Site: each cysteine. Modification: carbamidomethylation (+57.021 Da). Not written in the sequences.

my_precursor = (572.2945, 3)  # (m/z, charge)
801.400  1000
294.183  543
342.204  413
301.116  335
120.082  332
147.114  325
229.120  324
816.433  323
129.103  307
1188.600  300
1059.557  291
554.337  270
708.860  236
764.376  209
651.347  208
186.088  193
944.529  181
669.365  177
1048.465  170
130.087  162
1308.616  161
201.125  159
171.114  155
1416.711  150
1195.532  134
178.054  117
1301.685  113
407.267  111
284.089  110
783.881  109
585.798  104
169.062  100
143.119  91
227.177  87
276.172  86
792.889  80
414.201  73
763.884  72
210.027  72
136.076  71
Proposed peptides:
1) IGQDLEDKFDFLFK, probability 0.99
Formula: C81H119N17O24; Calculated monoisotopic mass: 1713.8614 Da; Precursor mass error: +0.2 ppm; Intensity explained: 84%; Bond coverage: 13 of 13; Species: Kuenenia stuttgartiensis; Order not fixed by the main ion series: none
What each peak is:
immonium F: 120.082
y1-H2O: 129.103
y1-NH3: 130.087
a2: 143.119
y1: 147.114
b2: 171.114
GQ internal: 186.088
DL-CO internal: 201.125
DL internal: 229.120
y2-H2O: 276.172
y2: 294.183
GQD internal: 301.116
y3: 407.267
b4: 414.201
y4: 554.337
y9-H2O^2: 585.798
y10^2: 651.347
y5: 669.365
y11^2: 708.860
y12-H2O^2: 763.884
y12-NH3^2: 764.376
y13-NH3^2: 792.889
y13^2: 801.400
y6: 816.433
y7: 944.529
y8: 1059.557
y9: 1188.600
y10: 1301.685
b11: 1308.616
y11: 1416.711

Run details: The specimen is from Candidatus Kuenenia stuttgartensis. Cell extract of the anammox bacterium Kuenenia stuttgartiensis strain CSTR1 was separated by size exclusion chromatography into 0.5 mL fractions. Each fraction and the crude extract were analysed by shotgun proteomics to map protein elution profiles. Recorded for this sample: run type: fraction series; strain: CSTR1; material: cell extract; extract: size exclusion fraction F18 (0.5 mL); fraction: F18. Protease: trypsin. Fragmentation was carried out by HCD, with Orbitrap Fusion as the instrument.